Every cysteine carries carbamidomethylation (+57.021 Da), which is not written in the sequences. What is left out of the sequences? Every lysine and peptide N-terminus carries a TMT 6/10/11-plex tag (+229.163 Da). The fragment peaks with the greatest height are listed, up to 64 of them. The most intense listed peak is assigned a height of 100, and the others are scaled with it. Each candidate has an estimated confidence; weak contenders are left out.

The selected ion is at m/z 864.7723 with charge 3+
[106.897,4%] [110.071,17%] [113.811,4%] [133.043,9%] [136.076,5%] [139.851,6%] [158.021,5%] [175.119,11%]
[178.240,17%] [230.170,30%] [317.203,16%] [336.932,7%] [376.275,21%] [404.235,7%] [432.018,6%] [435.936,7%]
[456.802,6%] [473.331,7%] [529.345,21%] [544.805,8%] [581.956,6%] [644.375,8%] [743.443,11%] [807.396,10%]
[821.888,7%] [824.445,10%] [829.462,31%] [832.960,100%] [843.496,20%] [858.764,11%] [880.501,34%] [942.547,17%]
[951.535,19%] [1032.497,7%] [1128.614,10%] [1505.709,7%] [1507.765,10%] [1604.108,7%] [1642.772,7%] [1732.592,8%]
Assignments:
immonium H: 110.071
immonium C(cam): 133.043
y1: 175.119
tag ion: 230.170
b1: 317.203
y4: 529.345
y9^2: 544.805
y5: 644.375
y6: 743.443
b6: 829.462
p-18^3: 858.764
y7: 880.501
b7: 942.547
y8: 951.535
b17^2: 1032.497
b9: 1128.614
Top candidate: SLLNGDIGECTDHAHVDLQLR
Assignment confidence: 99%
Modifications: only the fixed ones
Calculated monoisotopic mass: 2591.2965 Da
Share of listed intensity explained: 47%
Bond coverage: 11 of 20
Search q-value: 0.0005
Source protein: Cystatin kininogen-type domain-containing protein (KNG1, A0ABI7ZEX4)
Organism: Felis catus
Precursor neutral mass: 2591.295 Da
Residues the ladder does not order: L2-D6, G8-E9, C10-D12, L18-L20

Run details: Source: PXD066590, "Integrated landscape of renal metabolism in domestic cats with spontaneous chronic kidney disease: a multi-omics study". Taxon: Felis catus. Protein digestion was performed with trypsin. The instrument used was Orbitrap Fusion Lumos.